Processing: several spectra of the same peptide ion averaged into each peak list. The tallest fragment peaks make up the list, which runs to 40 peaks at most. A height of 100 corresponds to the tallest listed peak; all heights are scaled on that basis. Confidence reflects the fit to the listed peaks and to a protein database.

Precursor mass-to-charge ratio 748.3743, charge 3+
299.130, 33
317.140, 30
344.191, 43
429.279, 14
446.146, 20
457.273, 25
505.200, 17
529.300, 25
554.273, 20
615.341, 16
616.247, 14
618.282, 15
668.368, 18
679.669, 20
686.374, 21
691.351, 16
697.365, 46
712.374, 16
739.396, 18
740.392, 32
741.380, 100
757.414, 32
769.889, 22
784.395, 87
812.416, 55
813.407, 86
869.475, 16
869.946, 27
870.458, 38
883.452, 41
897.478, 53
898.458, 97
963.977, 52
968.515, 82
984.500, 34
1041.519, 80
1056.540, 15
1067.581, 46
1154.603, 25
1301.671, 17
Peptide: STQMGLSDQDIVALSGGHTLGR
Conf.: very high, 99%
Calculated mass: 2242.1012 Da | Residues the ladder does not order: S1-Q3, Q9-I11, G16-R22
Peak assignments:
299.130, 33 (b3-H2O)
317.140, 30 (b3)
344.191, 43 (?)
429.279, 14 (?)
446.146, 20 (int SDQD)
457.273, 25 (?)
505.200, 17 (b5)
529.300, 25 (?)
554.273, 20 (?)
615.341, 16 (?)
616.247, 14 (?)
618.282, 15 (b6)
668.368, 18 (?)
679.669, 20 (?)
686.374, 21 (?)
691.351, 16 (?)
697.365, 46 (y7)
712.374, 16 (y14++)
739.396, 18 (?)
740.392, 32 (?)
741.380, 100 (?)
757.414, 32 (?)
769.889, 22 (y15++)
784.395, 87 (y8)
812.416, 55 (?)
813.407, 86 (y16++)
869.475, 16 (?)
869.946, 27 (y17++)
870.458, 38 (y17++ 13C)
883.452, 41 (?)
897.478, 53 (y9)
898.458, 97 (y18++)
963.977, 52 (y19++)
968.515, 82 (y10)
984.500, 34 (?)
1041.519, 80 (?)
1056.540, 15 (?)
1067.581, 46 (y11)
1154.603, 25 (?)
1301.671, 17 (?)

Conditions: Biological source: Zea mays. The experiment used CID for fragmentation.